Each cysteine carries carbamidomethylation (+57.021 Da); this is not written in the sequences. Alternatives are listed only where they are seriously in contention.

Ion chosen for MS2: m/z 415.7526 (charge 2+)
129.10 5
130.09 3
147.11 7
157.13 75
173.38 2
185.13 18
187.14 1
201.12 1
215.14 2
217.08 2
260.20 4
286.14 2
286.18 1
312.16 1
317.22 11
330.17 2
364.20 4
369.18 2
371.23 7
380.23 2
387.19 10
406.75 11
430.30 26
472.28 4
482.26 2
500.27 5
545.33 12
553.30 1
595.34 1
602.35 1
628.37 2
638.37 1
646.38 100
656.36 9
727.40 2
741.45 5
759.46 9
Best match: ALTN[+0.9840]LGLK
Assignment confidence: almost certain, 99%
Runners-up: nothing close
PTMs: deamidation on N4
Theoretical neutral mass: 829.4909 Da
Precursor error: -0.3 ppm
Matched intensity: 90%
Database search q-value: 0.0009
Source protein: Large ribosomal subunit protein bL12 (rplL, A0A0D8FXJ3)
Organism: Ferrimicrobium acidiphilum
Precursor neutral mass: 829.491 Da
Order not fixed by the main ion series: none
Annotated peaks: 147.11 -> y1, 260.20 -> y2, 317.22 -> y3, 430.30 -> y4, 545.33 -> y5, 646.38 -> y6, 759.46 -> y7, 380.23 -> y7²⁺, 185.13 -> b2, 286.18 -> b3, 129.10 -> y1-H2O, 130.09 -> y1-NH3, 628.37 -> y6-H2O, 741.45 -> y7-H2O, 371.23 -> y7-H2O²⁺, 553.30 -> b6-H2O, 157.13 -> a2, 406.75 -> p-H2O²⁺, 187.14 -> internal-LT-CO, 215.14 -> internal-LT, 217.08 -> internal-TN[+0.9840], 286.14 -> internal-N[+0.9840]LG, 312.16 -> internal-LTN[+0.9840]-H2O, 330.17 -> internal-LTN[+0.9840], 387.19 -> internal-TN[+0.9840]LG

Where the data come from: The sample is from Ferrimicrobium acidiphilum DSM 19497. Experimental condition: strain: DSM 19497; material: cells. Enzyme: trypsin. Fragmentation by HCD; spectra measured on Orbitrap Fusion.